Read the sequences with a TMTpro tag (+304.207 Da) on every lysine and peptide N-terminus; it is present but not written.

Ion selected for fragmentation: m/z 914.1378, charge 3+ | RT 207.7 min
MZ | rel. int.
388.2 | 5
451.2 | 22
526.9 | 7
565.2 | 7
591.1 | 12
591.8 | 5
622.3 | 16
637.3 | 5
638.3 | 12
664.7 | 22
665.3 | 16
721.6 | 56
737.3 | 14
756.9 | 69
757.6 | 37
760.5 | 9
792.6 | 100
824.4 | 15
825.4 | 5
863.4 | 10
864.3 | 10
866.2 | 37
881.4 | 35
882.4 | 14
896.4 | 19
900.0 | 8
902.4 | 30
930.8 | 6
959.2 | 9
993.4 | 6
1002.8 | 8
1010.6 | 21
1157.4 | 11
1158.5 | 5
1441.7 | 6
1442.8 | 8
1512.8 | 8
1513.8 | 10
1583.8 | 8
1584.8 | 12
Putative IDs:
1) AAAEIYEEFLAAFEGSDGNK - 99%
Mods: only the fixed ones | Calculated monoisotopic mass: 2739.3889 Da | Mass error: +1.0 ppm | Explained intensity: 74% | Cleavages seen: 13 of 19 | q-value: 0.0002 | Protein match: U2 snRNP-associated SURP motif-containing protein (U2surp, Q6NV83) | Taxon: Mus musculus | Residues the ladder does not order: A1-I5, Y6-E7, E8-F9
Fragment ions:
- y1, 451.2
- b7^2, 526.9
- y2, 565.2
- y3, 622.3
- b9^2, 664.7
- b10^2, 721.6
- y4, 737.3
- b11^2, 756.9
- b5, 760.5
- b12^2, 792.6
- y5, 824.4
- y5 isotope, 825.4
- y6-H2O, 863.4
- y6-NH3, 864.3
- b13^2, 866.2
- y6, 881.4
- y6 isotope, 882.4
- b14^2, 930.8
- b15^2, 959.2
- b16^2, 1002.8
- y7, 1010.6
- y8, 1157.4
- y8 isotope, 1158.5
- b10, 1441.7
- b11, 1512.8
- b12, 1583.8

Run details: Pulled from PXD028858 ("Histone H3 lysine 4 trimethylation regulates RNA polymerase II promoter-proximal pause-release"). The material is from Mus musculus. The sample: strain: E14 embryonic stem cells, DPY30-mAID; material: cells; extract: immunoprecipitate; mixed conditions: vehicle (DMSO) 0 h and auxin 8 h; anti-RNA polymerase II and IgG control pull-downs. Proteins were digested with trypsin. How were the spectra acquired? On Orbitrap Fusion Lumos, using CID. MS2 resolution: low (0.5 m/z tolerance).